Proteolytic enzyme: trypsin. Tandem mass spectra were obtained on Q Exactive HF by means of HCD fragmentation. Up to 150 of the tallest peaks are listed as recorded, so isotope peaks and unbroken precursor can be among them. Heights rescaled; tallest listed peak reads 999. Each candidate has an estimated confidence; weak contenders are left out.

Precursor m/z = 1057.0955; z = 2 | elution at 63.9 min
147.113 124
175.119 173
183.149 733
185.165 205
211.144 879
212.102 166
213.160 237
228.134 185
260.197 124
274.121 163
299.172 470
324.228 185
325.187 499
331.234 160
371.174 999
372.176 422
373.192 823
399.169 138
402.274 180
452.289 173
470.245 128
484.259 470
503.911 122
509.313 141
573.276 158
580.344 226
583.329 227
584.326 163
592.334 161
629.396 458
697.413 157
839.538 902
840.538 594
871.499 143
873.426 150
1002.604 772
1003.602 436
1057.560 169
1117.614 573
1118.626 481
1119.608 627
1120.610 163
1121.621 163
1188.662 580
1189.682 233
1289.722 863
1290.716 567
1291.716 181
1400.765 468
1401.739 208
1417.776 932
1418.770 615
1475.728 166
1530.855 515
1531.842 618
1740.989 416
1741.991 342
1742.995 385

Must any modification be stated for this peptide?
Yes, it carries carbamidomethylation on C3.

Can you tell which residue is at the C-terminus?
The residue is lysine (K).

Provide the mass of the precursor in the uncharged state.
2112.176 Da; that is (m/z − 1.00728) times 2.

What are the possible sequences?
VLC[+57.0215]PIIQTADYPINLAAIK, high, 99%

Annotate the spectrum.
y1 at 147.113 | internal-PI-CO at 183.149 | a2 at 185.165 | internal-PI at 211.144 | b2 at 213.160 | internal-IN at 228.134 | y2 at 260.197 | internal-LC[+57.0215] at 274.121 | internal-NLA at 299.172 | internal-PII at 324.228 | internal-PIN at 325.187 | y3 at 331.234 | internal-LC[+57.0215]P at 371.174 | internal-LC[+57.0215]P iso1 at 372.176 | b3 at 373.192 | y4 at 402.274 | internal-PIIQ at 452.289 | b4 at 470.245 | internal-LC[+57.0215]PI at 484.259 | internal-PINLAA at 580.344 | b5 at 583.329 | y6 at 629.396 | y8 at 839.538 | y8 iso1 at 840.538 | y9 at 1002.604 | y9 iso1 at 1003.602 | y10 at 1117.614 | y10 iso1 at 1118.626 | y11 at 1188.662 | y12 at 1289.722 | y12 iso1 at 1290.716 | y12 iso2 at 1291.716 | y13 at 1417.776 | y13 iso1 at 1418.770 | y14 at 1530.855 | y16 at 1740.989 | y16 iso1 at 1741.991 | y16 iso2 at 1742.995

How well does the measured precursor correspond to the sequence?
With a calculated m/z of 1057.0899, the error comes to +5.3 ppm.

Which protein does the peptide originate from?
CLIP-associating protein 1 (CLASP1, Q7Z460), residues 1426 to 1444 (other genes whose proteins hold it: 1).

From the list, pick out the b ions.
b2, b3, b4 and b5.